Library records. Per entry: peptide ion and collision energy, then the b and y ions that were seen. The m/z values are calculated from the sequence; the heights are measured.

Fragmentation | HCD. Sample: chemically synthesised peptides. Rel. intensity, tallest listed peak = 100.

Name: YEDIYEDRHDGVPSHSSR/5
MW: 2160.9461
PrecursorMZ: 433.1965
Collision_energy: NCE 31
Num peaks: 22
175.119 15 y1
243.625 29 y4^2
262.151 7 y2
287.141 11 y5^2
293.113 17 b2
335.667 89 y6^2
349.183 40 y3
408.140 22 b3
412.206 2 y11^3
413.712 2 y8^2
450.548 6 y12^3
486.242 23 y4
493.563 9 y13^3
521.224 2 b4
547.917 11 y14^3
573.274 36 y5
617.805 2 y11^2
670.327 100 y6
675.319 2 y12^2
739.840 9 y13^2
821.372 8 y14^2
826.417 4 y8

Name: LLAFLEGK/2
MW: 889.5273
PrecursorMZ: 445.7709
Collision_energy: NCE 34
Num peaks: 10
147.113 8 y1
204.134 58 y2
227.175 42 b2
298.213 5 b3
333.177 43 y3
445.281 2 b4
446.261 44 y4
593.329 32 y5
664.366 100 y6
777.451 26 y7

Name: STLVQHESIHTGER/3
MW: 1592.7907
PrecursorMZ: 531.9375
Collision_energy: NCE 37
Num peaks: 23
175.119 34 y1
189.087 44 b2
300.148 20 y5^2
302.171 18 b3
356.690 2 y6^2
361.183 30 y3
400.206 5 y7^2
401.239 5 b4
462.231 80 y4
464.728 12 y8^2
533.257 100 y9^2
597.286 10 y10^2
599.290 79 y5
646.821 25 y11^2
666.357 6 b6
703.363 11 y12^2
712.374 22 y6
795.400 6 b7
799.406 95 y7
882.432 5 b8
928.448 100 y8
1065.507 48 y9
1193.566 7 y10

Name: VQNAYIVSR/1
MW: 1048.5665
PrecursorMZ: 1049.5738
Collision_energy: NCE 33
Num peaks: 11
175.119 86 y1
228.134 40 b2
262.151 28 y2
342.177 46 b3
361.219 17 y3
413.214 100 b4
576.278 82 b5
689.362 72 b6
708.404 21 y6
788.430 19 b7
822.447 14 y7

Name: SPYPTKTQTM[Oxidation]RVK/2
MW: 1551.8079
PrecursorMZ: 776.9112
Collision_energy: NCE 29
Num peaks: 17
185.092 20 b2
348.155 17 b3
445.208 3 b4
549.318 3 y4
603.337 100 y10^2
650.365 5 y5
654.324 9 b11^2
674.351 4 b6
684.869 59 y11^2
703.858 16 b12^2
733.395 11 y12^2
778.424 7 y6
879.472 12 y7
1007.567 4 y8
1108.614 5 y9
1205.667 32 y10
1368.730 8 y11